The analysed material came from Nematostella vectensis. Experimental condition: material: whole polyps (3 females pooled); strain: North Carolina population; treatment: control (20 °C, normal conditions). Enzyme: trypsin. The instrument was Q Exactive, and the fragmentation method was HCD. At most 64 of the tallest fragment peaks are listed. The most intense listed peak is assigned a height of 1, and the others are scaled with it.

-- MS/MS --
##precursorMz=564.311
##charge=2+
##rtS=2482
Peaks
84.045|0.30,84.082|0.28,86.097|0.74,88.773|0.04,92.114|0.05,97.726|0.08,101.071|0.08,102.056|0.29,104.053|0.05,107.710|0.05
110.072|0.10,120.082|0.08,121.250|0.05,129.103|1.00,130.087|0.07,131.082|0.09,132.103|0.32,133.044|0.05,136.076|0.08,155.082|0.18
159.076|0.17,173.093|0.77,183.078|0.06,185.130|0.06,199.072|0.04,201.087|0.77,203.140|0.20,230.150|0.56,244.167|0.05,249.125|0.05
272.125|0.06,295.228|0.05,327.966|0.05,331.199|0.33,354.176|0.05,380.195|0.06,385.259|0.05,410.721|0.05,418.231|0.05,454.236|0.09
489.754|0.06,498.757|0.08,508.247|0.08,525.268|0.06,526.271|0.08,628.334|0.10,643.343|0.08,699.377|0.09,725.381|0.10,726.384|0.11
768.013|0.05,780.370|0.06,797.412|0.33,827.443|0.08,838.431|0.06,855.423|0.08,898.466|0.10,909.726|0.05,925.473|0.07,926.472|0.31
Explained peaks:
- y1 +L, 132.103
- y2 +A, 203.140
- y4 +QS, 418.231
- y7 +PGA, 643.343
- y9 +PG, 797.412
- y10 +T, 898.466
- b2 +TK, 230.150
- b3 +T, 331.199
- b9, 838.431
- b10 +S, 925.473
- b11^2 +A, 498.757
- y2-H2O, 185.130
- b9-H2O^2, 410.721
- b10-H2O^2, 454.236
- b11-H2O^2, 489.754
- int. PGAQ, 354.176
- int. PGPGA, 380.195
- Q-NH3 immonium, 84.045
- K-NH3 immonium, 84.082
- L/I immonium, 86.097
- Q immonium, 101.071
Best candidate: TKTPGPGAQSAL [99%]
Molecular formula: C48H82N14O17
Theoretical neutral mass: 1126.5982 Da
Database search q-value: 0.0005
Source protein: 40S ribosomal protein S14 (NEMVEDRAFT_v1g165664, A7S2J5)
Taxon: Nematostella vectensis
Observed mass: 1126.607 Da
Peptide ends: one end was not made by the enzyme
Order not fixed by the main ion series: T1-K2, P4-G5, P6-A8